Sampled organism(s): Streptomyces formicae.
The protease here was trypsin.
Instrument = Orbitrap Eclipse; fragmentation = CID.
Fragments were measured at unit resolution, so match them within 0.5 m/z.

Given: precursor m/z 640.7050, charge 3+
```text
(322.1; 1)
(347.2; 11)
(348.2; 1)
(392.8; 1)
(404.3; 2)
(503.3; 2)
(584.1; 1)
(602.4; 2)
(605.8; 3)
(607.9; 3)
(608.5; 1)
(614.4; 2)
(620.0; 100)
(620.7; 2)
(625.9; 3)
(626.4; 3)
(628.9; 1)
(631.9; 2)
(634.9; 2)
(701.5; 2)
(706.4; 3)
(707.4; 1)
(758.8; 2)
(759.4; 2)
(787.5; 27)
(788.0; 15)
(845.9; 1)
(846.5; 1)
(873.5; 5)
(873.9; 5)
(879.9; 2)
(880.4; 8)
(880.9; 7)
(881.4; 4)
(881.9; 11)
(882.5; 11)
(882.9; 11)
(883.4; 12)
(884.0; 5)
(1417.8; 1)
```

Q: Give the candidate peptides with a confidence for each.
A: [TMTpro]-VVVVTAGQRPFDTAR [very high]

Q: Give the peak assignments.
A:
* 347.2 = y3
* 404.3 = b1
* 503.3 = b2
* 602.4 = b3
* 607.9 = b9++
* 701.5 = b4
* 706.4 = y6
* 707.4 = y6 isotope
* 758.8 = y14++
* 787.5 = b12++
* 873.9 = b14++
* 1417.8 = y13

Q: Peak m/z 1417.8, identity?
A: Ion: y13. m/z: 1417.8. Corresponds to the last 13 residues (VVTAGQRPFDTAR), charge 1+.

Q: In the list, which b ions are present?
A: b1, b2, b3, b4, b9, b12 and b14.

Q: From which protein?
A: Uncharacterized protein (KY5_3497c, A0A291QAL7), residues 260 to 274.

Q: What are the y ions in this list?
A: y3, y6, y13 and y14.